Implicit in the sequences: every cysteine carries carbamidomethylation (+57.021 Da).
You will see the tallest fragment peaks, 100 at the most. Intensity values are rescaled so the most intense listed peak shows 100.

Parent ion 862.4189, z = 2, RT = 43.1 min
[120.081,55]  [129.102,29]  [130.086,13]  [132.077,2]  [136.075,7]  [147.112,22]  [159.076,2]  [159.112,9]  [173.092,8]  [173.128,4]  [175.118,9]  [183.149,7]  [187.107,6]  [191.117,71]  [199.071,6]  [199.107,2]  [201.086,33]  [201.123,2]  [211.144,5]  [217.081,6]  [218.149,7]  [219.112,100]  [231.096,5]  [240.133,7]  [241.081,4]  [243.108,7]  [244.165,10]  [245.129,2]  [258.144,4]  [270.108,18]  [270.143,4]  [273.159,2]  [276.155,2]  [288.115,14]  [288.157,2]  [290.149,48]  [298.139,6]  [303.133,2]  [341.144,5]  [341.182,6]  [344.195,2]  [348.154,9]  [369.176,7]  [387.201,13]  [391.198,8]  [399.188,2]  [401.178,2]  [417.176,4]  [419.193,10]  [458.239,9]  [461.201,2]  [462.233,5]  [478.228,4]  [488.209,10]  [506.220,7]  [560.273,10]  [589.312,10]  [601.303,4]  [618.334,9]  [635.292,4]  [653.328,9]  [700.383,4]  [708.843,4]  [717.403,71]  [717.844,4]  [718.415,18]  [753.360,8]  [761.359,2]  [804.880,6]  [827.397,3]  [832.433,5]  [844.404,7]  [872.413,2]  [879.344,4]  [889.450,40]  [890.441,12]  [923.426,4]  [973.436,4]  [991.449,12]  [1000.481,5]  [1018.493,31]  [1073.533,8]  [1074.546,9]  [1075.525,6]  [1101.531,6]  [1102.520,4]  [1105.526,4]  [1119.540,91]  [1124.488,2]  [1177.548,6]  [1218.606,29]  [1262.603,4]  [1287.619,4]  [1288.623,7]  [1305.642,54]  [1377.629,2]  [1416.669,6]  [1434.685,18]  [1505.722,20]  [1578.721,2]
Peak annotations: y1 = 147.112; y2 = 276.155; y3 = 462.233; y4 = 618.334; y5 = 717.403; y6 = 832.433; y7 = 889.450; y8 = 1018.493; y9 = 1119.540; y9++ = 560.273; y10 = 1218.606; y11 = 1305.642; y11++ = 653.328; y12 = 1434.685; y12++ = 717.844; y13 = 1505.722; y13++ = 753.360; b2 = 219.112; b3 = 290.149; b4 = 419.193; b5 = 506.220; b12 = 1262.603; y1-H2O = 129.102; y1-NH3 = 130.086; y2-H2O = 258.144; y4-NH3 = 601.303; y5-NH3 = 700.383; y8-H2O = 1000.481; y9-H2O = 1101.531; y9-NH3 = 1102.520; y11-H2O = 1287.619; y11-NH3 = 1288.623; y12-H2O = 1416.669; y12-H2O++ = 708.843; b4-H2O = 401.178; b5-H2O = 488.209; a2 = 191.117; a4 = 391.198; a5 = 478.228; SV-CO internal = 159.112; AE-CO internal = 173.092; VT-CO internal = 173.128; SV internal = 187.107; ES-H2O internal = 199.071; AE internal = 201.086; VT internal = 201.123; ES internal = 217.081; TE internal = 231.096; SVT-H2O internal = 270.143; SVT internal = 288.157; FAE internal = 348.154; immonium F = 120.081
Best match: AFAESVTEGDVRWEK
Estimated confidence: confident, 99%
Modifications: none
Theoretical neutral mass: 1722.8213 Da
Protein match: Dihydrolipoyllysine-residue succinyltransferase component of 2-oxoglutarate dehydrogenase complex, mitochondrial (DLST, P36957)
Protein positions: 77-91
Order not fixed by the main ion series: A1-F2

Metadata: Taxon: Homo sapiens. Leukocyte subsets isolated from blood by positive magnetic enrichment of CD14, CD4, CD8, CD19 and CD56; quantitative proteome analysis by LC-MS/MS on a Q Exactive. Sample details: clinical group: rheumatoid arthritis; material: CD4+ T cells; treatment: tocilizumab; time: 4 months; method: LC-MS/MS Q Exactive. Which fragmentation method? HCD.